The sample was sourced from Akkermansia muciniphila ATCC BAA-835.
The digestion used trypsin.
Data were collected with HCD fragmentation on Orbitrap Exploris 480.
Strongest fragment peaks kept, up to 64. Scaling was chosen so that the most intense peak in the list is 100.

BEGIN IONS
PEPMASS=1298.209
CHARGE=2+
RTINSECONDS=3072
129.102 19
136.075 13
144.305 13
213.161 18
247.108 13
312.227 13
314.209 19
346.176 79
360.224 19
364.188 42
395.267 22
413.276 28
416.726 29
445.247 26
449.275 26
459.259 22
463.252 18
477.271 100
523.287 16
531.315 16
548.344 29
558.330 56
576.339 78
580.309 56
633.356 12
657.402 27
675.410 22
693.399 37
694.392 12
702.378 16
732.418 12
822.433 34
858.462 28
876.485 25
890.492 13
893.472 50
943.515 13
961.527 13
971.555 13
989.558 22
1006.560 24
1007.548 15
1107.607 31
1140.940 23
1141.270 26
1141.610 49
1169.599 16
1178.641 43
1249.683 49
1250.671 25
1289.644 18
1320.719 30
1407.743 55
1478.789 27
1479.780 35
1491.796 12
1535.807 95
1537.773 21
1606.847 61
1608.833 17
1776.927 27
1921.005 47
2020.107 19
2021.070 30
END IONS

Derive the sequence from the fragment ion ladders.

The precursor's neutral mass is 2594.403 Da, given m/z 1298.209 and charge 2+.

y series, read from the C-terminus, starting from water plus a proton (19.018):
y? 360.224: +341.206 = an unread stretch
y? 523.287: +163.063 = Y
y? 580.309: +57.022 = G
y? 693.399: +113.090 = L/I
y? 822.433: +129.034 = E
y? 893.472: +71.039 = A
y? 1006.560: +113.088 = L/I
y? 1107.607: +101.047 = T
y? 1178.641: +71.034 = A
y? 1249.683: +71.042 = A
y? 1320.719: +71.036 = A
y? 1407.743: +87.024 = S
y? 1478.789: +71.046 = A
y? 1535.807: +57.018 = G
y? 1606.847: +71.040 = A
y? 1921.005: +314.158 = a gap, perhaps K + W
From: last y ion; to: whole peptide (MH+); difference: 674.41 = an unread stretch

We read the b series from the N-terminus, starting from a proton (1.007):
b? 364.188: +363.181 = an unread stretch
b? 477.271: +113.083 = L/I
b? 576.339: +99.068 = V
b? 675.410: +99.071 = V
b? 876.485: +201.075 = a gap, perhaps N + S
b? 989.558: +113.073 = L/I

These steps get as far as [gap 363.181]LVV[gap 201.075]LAGASAAATLAELGY[gap 341.206], leaving the gaps open. Mass does not tell L from I, so L stands for either.

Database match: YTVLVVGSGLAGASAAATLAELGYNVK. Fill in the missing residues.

363.181 Da is YTV, whose residues add up to 363.179.
201.075 Da is GSG, whose residues add up to 201.075.
341.206 Da is NVK, whose residues add up to 341.206.
The peptide's calculated mass is 2594.396 Da.

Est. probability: 0.99
Marked peaks: {"129.102": "y(1)-H2O", "136.075": "Imm-Y", "213.161": "internal VL", "247.108": "b(2)-H2O", "312.227": "internal VLV", "314.209": "internal TVL", "346.176": "b(3)-H2O", "360.224": "y(3)", "364.188": "b(3)", "413.276": "internal TVLV", "449.275": "a(4)", "459.259": "b(4)-H2O", "477.271": "b(4)", "523.287": "y(4)", "548.344": "a(5)", "558.330": "b(5)-H2O", "576.339": "b(5)", "580.309": "y(5)", "657.402": "b(6)-H2O", "675.410": "b(6)", "693.399": "y(6)", "822.433": "y(7)", "858.462": "b(9)-H2O", "876.485": "b(9)", "893.472": "y(8)", "971.555": "b(10)-H2O", "989.558": "b(10)", "1006.560": "y(9)", "1107.607": "y(10)", "1178.641": "y(11)", "1249.683": "y(12)", "1320.719": "y(13)", "1407.743": "y(14)", "1478.789": "y(15)", "1535.807": "y(16)", "1606.847": "y(17)", "1776.927": "y(19)", "1921.005": "y(21)"}